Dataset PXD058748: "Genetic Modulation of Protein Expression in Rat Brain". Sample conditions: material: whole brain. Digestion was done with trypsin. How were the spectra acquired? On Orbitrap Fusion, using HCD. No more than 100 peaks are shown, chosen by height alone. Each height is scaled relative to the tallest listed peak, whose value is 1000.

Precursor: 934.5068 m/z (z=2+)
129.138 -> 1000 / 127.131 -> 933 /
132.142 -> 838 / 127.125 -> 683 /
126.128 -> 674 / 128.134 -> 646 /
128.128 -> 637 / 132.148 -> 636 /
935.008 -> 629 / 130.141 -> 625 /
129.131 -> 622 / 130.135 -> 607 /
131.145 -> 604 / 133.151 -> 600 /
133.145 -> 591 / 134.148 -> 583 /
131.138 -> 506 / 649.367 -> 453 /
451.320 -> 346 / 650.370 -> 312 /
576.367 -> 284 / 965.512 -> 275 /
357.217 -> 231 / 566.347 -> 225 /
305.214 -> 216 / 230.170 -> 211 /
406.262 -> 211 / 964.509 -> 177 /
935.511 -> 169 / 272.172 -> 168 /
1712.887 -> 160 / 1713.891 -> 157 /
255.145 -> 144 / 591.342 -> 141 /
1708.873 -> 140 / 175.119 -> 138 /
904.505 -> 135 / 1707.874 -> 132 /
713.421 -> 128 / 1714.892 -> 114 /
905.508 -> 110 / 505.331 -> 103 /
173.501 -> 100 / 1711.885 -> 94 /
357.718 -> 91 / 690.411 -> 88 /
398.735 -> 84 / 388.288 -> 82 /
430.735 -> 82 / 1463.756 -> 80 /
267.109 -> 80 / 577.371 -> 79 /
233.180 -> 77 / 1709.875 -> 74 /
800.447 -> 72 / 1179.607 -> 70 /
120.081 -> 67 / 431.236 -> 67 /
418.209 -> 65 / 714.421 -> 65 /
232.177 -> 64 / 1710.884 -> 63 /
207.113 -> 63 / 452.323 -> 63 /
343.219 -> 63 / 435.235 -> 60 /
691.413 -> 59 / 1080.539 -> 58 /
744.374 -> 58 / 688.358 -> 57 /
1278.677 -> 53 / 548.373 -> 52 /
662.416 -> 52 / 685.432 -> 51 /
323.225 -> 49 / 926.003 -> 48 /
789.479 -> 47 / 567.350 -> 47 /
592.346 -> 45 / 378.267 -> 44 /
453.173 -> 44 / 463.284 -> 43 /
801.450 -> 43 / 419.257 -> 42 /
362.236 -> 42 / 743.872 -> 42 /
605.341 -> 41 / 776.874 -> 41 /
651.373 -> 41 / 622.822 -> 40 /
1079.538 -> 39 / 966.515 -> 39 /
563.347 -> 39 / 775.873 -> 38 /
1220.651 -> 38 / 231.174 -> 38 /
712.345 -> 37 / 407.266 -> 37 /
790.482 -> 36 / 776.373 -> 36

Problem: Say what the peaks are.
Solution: reporter ion 129.138 | reporter ion 127.131 | reporter ion 132.142 | reporter ion 127.125 | reporter ion 126.128 | reporter ion 128.134 | reporter ion 128.128 | reporter ion 132.148 | reporter ion 130.141 | reporter ion 129.131 | reporter ion 130.135 | reporter ion 131.145 | reporter ion 133.151 | reporter ion 133.145 | reporter ion 134.148 | reporter ion 131.138 | y5 649.367 | y5 isotope 650.370 | intact tag 305.214 | b1 406.262 | y8 964.509 | y2 272.172 | y2-NH3 255.145 | b3 591.342 | y1 175.119 | b6 904.505 | b6 isotope 905.508 | b4 690.411 | y3-NH3 418.209 | y3 435.235 | b4 isotope 691.413 | a4 662.416 | p-NH3++ 926.003 | b5 789.479 | b3 isotope 592.346 | a1 378.267 | b2 463.284 | y5 2nd isotope 651.373 | y9 1079.538 | a3 563.347 | b1 isotope 407.266 | b5 isotope 790.482

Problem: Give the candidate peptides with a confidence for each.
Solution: [TMTpro]-TGQVVDISDTIYPR
Estimated confidence: 0.99